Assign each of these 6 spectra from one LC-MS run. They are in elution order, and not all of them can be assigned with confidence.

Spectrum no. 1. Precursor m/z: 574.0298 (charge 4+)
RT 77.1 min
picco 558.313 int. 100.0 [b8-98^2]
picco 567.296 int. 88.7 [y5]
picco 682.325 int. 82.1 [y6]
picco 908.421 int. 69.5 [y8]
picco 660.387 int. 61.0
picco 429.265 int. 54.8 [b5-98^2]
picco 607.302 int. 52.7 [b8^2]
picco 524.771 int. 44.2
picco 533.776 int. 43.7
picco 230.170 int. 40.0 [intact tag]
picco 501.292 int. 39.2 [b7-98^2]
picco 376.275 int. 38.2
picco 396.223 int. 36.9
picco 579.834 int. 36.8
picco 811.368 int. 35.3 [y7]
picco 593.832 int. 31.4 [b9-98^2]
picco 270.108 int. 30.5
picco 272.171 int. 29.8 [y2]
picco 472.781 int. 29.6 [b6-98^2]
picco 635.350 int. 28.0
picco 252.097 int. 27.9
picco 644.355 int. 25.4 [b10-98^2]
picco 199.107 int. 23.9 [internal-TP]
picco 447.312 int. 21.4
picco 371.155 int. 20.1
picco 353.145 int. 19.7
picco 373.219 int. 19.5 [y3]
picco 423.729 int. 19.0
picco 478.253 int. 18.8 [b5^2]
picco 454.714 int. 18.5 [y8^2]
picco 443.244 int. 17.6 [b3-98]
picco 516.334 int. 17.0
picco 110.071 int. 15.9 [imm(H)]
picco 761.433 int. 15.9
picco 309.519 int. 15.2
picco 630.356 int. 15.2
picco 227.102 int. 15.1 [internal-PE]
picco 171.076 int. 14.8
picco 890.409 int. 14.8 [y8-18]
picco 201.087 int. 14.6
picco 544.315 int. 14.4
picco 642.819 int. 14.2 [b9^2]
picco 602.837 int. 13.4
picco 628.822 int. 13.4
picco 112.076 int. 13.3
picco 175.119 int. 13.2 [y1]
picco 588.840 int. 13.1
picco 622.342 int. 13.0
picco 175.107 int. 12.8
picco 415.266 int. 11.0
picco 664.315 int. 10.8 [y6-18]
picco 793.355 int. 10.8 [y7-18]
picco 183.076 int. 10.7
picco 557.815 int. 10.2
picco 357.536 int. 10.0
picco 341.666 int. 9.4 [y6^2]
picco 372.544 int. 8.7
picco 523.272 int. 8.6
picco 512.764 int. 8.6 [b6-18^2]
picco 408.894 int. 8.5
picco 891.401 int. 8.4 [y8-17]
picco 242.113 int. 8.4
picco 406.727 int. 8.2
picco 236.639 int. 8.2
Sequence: (+229.16)-SGS(+79.97)GK(+229.16)SGNATPEN(+0.98)GHTPR
Confidence: 90%
Not ruled out: none in contention
Chemical formula: C85[13C]8H152N27[15N]2O36P | Monoisotopic mass: 2292.0901 Da | Precursor mass error: -0.0 ppm | Protein: Pyruvate kinase (CHLRE_05g234700v5, A0A2K3DST4) | Measured neutral mass: 2292.090 Da

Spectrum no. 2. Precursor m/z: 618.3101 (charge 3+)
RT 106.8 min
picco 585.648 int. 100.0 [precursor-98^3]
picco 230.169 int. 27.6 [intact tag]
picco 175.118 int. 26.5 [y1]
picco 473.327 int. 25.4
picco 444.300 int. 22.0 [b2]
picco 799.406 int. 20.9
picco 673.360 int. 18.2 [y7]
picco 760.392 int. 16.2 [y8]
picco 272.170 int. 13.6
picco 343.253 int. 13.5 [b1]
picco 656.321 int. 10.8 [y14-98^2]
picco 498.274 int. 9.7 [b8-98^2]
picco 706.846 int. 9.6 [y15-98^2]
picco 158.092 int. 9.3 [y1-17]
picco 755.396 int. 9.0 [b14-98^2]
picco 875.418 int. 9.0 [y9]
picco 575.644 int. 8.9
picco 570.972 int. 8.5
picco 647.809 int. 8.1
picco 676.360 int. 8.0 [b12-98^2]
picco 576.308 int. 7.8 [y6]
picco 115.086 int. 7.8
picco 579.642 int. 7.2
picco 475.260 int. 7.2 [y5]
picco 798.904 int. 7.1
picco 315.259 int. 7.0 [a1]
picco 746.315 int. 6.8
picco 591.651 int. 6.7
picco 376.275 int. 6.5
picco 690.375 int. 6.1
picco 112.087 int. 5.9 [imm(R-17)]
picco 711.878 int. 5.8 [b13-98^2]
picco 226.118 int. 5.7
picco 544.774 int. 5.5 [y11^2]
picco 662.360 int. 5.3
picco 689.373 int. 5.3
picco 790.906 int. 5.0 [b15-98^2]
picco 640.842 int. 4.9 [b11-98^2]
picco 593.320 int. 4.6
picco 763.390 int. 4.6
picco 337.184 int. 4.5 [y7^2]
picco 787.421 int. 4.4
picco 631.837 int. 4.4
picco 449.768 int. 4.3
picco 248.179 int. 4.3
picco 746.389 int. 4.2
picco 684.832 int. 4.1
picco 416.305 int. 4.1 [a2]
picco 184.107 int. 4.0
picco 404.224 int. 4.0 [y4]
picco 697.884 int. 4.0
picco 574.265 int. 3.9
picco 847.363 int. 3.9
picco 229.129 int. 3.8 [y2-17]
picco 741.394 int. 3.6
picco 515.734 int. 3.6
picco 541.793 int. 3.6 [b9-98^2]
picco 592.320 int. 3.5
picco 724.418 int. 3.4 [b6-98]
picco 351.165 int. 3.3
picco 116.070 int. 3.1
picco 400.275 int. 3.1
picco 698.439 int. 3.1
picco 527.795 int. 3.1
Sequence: (+229.16)-LTPGS(+79.97)GRDSPTAASAR
Confidence: 99%
Not ruled out: none in contention
Chemical formula: C70[13C]4H127N23[15N]O29P | Monoisotopic mass: 1851.9043 Da | Precursor mass error: +2.3 ppm | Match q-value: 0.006 | Protein: Uncharacterized protein (CHLRE_08g367250v5, A0A2K3DGY1) | Measured neutral mass: 1851.908 Da

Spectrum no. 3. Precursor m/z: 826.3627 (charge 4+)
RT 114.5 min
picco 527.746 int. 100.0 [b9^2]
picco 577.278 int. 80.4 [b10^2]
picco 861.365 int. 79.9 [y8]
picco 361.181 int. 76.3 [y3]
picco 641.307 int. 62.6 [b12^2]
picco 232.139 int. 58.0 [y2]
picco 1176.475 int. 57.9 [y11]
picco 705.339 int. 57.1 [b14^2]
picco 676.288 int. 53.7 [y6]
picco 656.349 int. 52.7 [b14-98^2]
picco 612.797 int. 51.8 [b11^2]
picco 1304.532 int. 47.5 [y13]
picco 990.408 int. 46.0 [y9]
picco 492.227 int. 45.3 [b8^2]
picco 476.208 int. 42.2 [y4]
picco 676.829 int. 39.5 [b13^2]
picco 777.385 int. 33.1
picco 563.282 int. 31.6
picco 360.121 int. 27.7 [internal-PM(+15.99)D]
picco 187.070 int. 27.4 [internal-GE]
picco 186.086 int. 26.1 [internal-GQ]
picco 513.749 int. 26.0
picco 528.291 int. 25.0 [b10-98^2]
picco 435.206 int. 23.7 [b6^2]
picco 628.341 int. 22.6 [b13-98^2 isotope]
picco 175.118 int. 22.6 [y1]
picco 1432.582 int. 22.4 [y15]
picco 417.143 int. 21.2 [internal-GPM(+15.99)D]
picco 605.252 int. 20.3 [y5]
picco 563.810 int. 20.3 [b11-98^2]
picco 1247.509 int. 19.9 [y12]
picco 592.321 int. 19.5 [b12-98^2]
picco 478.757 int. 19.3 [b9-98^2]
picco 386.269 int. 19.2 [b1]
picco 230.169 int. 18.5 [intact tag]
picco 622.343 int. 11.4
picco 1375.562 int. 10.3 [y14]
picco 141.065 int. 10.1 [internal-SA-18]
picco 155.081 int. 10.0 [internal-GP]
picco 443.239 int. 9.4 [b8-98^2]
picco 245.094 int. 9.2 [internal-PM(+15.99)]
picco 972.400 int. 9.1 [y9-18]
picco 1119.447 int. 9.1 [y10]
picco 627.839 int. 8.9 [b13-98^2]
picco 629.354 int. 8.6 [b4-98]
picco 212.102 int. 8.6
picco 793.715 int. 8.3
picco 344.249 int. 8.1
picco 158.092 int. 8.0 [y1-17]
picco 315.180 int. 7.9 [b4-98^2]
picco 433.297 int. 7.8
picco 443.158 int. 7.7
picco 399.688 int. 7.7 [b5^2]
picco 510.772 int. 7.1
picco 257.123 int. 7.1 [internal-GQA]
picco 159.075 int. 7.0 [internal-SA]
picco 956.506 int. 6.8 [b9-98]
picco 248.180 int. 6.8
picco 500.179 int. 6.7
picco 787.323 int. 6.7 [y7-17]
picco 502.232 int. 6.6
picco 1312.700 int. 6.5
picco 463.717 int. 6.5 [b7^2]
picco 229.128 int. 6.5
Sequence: (+229.16)-RSS(+79.97)SAAGGAVAGAGPM(+15.99)DTGAGAGEEGQAEDEGR via the M+1 peak
Confidence: 40%
Not ruled out: (+229.16)-RSSS(+79.97)AAGGAVAGAGPM(+15.99)DTGAGAGEEGQAEDEGR via the M+1 peak (confidence 35%); (+229.16)-RS(+79.97)SSAAGGAVAGAGPM(+15.99)DTGAGAGEEGQAEDEGR via the M+1 peak (confidence 25%)
Too few site-determining ions to place the modification firmly.
Protein: CBS domain-containing protein (CHLRE_02g112600v5, A0A2K3E328) | Measured neutral mass: 3301.422 Da (M+1 peak)

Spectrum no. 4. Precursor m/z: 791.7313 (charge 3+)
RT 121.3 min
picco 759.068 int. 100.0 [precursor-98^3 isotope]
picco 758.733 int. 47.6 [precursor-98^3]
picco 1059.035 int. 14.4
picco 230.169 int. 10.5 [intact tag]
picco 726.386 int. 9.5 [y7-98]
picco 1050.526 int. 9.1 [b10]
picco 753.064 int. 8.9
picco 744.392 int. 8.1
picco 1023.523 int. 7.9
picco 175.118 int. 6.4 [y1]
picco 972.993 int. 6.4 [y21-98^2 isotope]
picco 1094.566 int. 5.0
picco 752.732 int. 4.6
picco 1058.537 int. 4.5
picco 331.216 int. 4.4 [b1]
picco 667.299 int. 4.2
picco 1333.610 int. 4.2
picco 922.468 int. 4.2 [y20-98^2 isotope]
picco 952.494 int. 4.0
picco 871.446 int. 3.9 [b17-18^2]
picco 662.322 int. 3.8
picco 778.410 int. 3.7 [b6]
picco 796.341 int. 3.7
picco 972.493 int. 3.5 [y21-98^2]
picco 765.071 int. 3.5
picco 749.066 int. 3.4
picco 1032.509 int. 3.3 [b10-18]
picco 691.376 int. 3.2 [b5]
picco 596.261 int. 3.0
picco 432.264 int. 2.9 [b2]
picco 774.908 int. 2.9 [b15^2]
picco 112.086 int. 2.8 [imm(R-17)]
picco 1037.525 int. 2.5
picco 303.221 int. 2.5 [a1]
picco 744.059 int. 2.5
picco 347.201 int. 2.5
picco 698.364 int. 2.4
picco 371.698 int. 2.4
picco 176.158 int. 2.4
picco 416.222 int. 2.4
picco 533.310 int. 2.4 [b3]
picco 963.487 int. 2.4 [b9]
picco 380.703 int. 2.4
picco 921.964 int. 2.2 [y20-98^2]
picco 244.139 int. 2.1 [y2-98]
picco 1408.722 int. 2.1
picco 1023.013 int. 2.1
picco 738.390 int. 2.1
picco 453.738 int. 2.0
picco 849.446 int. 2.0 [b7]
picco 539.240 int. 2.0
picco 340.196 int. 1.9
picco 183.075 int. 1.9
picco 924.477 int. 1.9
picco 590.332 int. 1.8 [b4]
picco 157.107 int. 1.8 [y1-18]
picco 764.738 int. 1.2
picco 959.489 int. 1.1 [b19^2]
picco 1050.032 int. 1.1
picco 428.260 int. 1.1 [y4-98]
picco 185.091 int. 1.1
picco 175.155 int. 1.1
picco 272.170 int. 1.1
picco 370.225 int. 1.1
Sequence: (+229.16)-TTTGTSAGGSLAASRPNSALS(+79.97)R via the M+1 peak
Confidence: 98%
Not ruled out: none in contention
Chemical formula: C90[13C]4H164N30[15N]O38P | Monoisotopic mass: 2371.1696 Da | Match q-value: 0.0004 | Protein: Uncharacterized protein (CHLRE_02g091900v5, A0A2K3E1D8) | Measured neutral mass: 2372.172 Da (M+1 peak)

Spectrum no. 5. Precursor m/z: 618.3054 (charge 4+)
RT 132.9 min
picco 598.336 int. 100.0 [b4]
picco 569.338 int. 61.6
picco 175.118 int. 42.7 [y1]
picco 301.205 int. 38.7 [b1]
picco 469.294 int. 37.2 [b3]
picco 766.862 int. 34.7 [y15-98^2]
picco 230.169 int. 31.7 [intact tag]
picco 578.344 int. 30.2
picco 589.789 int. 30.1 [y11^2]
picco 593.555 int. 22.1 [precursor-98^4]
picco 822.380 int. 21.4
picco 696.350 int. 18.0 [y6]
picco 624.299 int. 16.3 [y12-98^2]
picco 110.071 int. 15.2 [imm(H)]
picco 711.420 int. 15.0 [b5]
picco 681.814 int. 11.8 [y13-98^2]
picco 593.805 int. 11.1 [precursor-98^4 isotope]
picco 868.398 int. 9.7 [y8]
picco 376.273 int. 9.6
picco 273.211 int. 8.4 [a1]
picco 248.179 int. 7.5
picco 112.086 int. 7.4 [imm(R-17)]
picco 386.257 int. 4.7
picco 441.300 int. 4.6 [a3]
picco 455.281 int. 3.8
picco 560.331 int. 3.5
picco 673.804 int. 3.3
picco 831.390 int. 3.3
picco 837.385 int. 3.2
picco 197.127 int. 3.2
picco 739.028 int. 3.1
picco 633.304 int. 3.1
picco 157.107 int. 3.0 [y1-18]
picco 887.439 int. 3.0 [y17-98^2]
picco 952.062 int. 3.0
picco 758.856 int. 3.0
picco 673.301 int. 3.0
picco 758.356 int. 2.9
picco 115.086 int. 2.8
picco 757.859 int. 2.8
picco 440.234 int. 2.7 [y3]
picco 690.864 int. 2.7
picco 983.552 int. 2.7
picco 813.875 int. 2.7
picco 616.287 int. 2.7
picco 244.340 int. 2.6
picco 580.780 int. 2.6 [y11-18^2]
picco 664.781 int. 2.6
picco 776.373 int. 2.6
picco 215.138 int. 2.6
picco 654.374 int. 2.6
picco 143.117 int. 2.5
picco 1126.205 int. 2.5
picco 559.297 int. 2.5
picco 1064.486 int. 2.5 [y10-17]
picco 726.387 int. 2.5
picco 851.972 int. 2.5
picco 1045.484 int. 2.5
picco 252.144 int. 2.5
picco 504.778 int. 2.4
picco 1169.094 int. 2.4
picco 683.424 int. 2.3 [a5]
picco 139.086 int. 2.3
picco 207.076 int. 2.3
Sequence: (+229.16)-APAELQGLDS(+79.97)PGRGDGAQQHR via the M+1 peak
Confidence: 99%
Not ruled out: none in contention
Chemical formula: C96[13C]4H163N33[15N]O37P | Monoisotopic mass: 2468.1761 Da | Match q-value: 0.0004 | Protein: Uncharacterized protein (CHLRE_02g100950v5, A0A2K3E2A8) | Measured neutral mass: 2469.192 Da (M+1 peak)

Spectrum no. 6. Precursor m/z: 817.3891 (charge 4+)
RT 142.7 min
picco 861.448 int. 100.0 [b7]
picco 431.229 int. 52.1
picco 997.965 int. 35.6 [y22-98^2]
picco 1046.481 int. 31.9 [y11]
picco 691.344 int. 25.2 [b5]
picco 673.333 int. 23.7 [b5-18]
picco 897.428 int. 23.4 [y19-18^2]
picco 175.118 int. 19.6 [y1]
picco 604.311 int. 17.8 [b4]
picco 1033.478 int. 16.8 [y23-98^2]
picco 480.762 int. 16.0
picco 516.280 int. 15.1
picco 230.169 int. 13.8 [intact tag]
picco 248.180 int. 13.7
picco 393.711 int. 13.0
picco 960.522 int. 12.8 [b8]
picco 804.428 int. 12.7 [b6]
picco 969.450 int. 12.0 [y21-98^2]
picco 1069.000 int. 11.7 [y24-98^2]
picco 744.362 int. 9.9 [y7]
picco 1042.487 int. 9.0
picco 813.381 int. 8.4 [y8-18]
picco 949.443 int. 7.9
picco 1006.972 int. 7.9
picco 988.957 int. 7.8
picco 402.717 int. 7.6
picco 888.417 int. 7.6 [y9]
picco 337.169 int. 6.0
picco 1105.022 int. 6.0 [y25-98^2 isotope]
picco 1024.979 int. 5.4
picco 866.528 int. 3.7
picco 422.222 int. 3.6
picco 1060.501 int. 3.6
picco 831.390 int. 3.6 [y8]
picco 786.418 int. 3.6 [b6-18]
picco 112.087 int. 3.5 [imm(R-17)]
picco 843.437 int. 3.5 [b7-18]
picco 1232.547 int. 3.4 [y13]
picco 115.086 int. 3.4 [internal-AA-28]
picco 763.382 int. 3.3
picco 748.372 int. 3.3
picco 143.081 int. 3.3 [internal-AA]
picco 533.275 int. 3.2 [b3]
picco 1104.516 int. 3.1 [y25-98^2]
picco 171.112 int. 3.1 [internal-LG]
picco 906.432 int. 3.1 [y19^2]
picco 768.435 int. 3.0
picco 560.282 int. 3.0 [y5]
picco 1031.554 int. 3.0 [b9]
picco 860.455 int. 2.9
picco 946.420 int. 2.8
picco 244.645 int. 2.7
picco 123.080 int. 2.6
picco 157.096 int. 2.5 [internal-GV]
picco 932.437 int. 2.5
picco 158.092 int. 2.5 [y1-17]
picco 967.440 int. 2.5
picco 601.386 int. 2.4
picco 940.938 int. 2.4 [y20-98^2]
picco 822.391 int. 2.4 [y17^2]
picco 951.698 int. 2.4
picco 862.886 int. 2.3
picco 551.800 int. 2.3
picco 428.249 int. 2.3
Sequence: (+229.16)-SDTASLGVAAAGGS(+79.97)PAPRASADGTGSPSEGAQR via the M+1 peak
Confidence: 60%
Not ruled out: (+229.16)-SDTASLGVAAAGGSPAPRAS(+79.97)ADGTGSPSEGAQR via the M+1 peak (confidence 40%)
Too few site-determining ions to place the modification firmly.
Protein: PLAT domain-containing protein (CHLRE_03g166800v5, A0A2K3DWS6) | Measured neutral mass: 3265.527 Da (M+1 peak)

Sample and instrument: Biological source: Chlamydomonas reinhardtii. Flagella proteins separated by SDS-PAGE, in-gel trypsin digestion, TMT 6-plex labelling, high-pH reversed-phase fractionation (8 fractions) or Fe-NTA phosphopeptide enrichment; nanoLC C18 on Q Exactive Plus or Orbitrap Fusion. The protease used was trypsin. Peptides were fragmented with HCD.